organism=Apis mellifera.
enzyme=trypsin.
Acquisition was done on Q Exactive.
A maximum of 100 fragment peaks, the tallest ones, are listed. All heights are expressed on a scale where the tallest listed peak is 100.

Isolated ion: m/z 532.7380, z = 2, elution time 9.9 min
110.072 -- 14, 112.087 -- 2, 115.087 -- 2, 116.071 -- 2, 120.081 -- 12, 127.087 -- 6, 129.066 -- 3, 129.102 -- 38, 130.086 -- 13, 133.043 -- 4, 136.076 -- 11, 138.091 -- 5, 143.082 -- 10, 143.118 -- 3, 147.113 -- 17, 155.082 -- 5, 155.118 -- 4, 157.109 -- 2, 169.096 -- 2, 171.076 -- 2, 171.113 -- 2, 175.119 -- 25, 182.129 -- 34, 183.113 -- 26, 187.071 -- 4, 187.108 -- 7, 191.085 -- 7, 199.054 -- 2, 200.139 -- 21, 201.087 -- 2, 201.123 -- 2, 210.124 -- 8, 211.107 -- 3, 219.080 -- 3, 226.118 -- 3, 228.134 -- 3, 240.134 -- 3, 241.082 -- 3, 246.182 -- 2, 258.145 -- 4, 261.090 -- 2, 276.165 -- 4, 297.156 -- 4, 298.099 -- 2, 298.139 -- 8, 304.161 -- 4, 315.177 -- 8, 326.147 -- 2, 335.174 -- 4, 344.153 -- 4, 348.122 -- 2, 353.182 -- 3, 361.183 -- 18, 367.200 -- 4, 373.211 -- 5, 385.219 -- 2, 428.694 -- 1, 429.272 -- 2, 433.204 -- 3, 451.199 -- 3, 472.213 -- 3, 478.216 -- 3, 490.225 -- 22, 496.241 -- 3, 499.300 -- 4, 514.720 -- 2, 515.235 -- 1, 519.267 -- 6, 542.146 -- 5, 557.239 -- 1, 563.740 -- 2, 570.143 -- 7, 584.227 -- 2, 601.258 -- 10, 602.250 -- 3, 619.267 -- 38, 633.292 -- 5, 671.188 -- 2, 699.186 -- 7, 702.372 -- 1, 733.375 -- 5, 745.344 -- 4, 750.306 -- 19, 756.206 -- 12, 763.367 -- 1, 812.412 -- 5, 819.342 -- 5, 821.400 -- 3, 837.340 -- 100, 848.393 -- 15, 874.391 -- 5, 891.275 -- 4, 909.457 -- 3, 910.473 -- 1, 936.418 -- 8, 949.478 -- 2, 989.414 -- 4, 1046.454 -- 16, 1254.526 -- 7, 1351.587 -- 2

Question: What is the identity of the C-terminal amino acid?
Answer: Arginine, written R.

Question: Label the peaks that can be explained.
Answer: y1 +R = 175.12, y2 +E = 304.16, y3 +G = 361.18, y4 +E = 490.23, y5 +E = 619.27, y6 +M = 750.31, y7 +S = 837.34, b2 +QV = 228.13, y1-H2O = 157.11, y3-NH3 = 344.15, y4-H2O = 472.21, y5-H2O = 601.26, b2-H2O = 210.12, b2-NH3 = 211.11, b3-H2O = 297.16, b3-NH3 = 298.14, b5-H2O = 557.24, a2 = 200.14, internal-VS-H2O = 169.10, internal-EG = 187.07, internal-VS = 187.11, internal-SM-CO = 191.09, internal-SM = 219.08, internal-ME = 261.09, internal-SME = 348.12, imm R-NH3 = 112.09

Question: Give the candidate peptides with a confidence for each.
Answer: QVSMEEGER
Estimated probability: 0.99

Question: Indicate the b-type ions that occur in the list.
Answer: b2.

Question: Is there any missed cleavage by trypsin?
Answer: Missed sites: 0.

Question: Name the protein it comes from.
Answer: Ras-related protein Rab6 isoform X1 (409004, A0A7M7GNS0), residues 135 to 143.